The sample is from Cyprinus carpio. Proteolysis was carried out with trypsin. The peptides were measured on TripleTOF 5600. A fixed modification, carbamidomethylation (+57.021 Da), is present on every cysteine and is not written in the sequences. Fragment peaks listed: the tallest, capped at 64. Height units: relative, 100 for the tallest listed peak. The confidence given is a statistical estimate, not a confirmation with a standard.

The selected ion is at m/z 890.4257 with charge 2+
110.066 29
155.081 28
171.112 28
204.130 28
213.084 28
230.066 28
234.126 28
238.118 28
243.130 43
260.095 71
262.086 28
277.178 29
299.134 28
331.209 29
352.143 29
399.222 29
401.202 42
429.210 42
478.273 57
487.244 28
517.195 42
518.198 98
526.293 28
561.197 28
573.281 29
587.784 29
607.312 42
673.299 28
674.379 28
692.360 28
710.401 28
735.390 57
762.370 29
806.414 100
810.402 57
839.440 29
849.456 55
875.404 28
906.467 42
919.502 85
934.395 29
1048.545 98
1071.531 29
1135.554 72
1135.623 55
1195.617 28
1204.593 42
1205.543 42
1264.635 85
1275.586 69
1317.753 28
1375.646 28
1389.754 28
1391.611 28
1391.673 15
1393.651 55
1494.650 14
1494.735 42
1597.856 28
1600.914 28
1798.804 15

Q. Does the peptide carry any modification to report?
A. The answer is no.

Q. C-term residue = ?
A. The residue is arginine (R).

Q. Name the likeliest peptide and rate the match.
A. {"VDATEESELAQEFGVR": "99%"}

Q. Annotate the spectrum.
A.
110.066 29 n/a
155.081 28 n/a
171.112 28 n/a
204.130 28 n/a
213.084 28 n/a
230.066 28 n/a
234.126 28 n/a
238.118 28 n/a
243.130 43 n/a
260.095 71 n/a
262.086 28 n/a
277.178 29 n/a
299.134 28 n/a
331.209 29 y3
352.143 29 n/a
399.222 29 n/a
401.202 42 int SELA
429.210 42 n/a
478.273 57 y4
487.244 28 n/a
517.195 42 n/a
518.198 98 n/a
526.293 28 n/a
561.197 28 n/a
573.281 29 n/a
587.784 29 n/a
607.312 42 y5
673.299 28 n/a
674.379 28 n/a
692.360 28 n/a
710.401 28 n/a
735.390 57 y6
762.370 29 n/a
806.414 100 y7
810.402 57 n/a
839.440 29 n/a
849.456 55 n/a
875.404 28 n/a
906.467 42 n/a
919.502 85 y8
934.395 29 n/a
1048.545 98 y9
1071.531 29 n/a
1135.554 72 y10
1135.623 55 n/a
1195.617 28 n/a
1204.593 42 n/a
1205.543 42 n/a
1264.635 85 y11
1275.586 69 n/a
1317.753 28 n/a
1375.646 28 y12-H2O
1389.754 28 n/a
1391.611 28 n/a
1391.673 15 n/a
1393.651 55 y12
1494.650 14 n/a
1494.735 42 y13
1597.856 28 n/a
1600.914 28 n/a
1798.804 15 n/a

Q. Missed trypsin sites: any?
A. Zero missed sites.

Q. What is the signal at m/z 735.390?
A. Assignment for m/z 735.390: y6, i.e. the last 6 residues (QEFGVR), charge 1+.